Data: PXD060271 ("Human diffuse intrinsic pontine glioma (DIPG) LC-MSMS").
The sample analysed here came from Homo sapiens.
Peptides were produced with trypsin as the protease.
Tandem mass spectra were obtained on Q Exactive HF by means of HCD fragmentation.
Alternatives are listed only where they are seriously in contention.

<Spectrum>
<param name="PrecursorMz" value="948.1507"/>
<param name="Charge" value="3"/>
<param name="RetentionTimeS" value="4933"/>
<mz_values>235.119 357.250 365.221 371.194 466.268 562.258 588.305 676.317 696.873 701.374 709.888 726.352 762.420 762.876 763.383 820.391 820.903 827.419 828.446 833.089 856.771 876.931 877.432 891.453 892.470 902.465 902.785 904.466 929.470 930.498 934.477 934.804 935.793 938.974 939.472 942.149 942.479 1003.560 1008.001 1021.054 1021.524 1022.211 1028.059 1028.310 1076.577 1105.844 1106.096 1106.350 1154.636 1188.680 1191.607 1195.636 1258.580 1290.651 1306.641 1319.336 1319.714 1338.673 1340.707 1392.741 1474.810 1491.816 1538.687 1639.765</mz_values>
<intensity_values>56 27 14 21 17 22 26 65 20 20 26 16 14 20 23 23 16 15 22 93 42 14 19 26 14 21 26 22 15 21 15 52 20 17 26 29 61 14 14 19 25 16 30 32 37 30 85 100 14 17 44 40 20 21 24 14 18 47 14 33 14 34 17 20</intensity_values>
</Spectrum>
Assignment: ERPQDRPEDLDVPPALADFIHQQR 0.60
Observed mass: 2841.430 Da
Matched peaks:
ion	m/z
b9^2	562.258
b11^2	676.317
y12^2	696.873
y6	828.446
p-18^3	942.149
p-17^3	942.479
b18^2	1008.001
y12	1392.741
y13	1491.816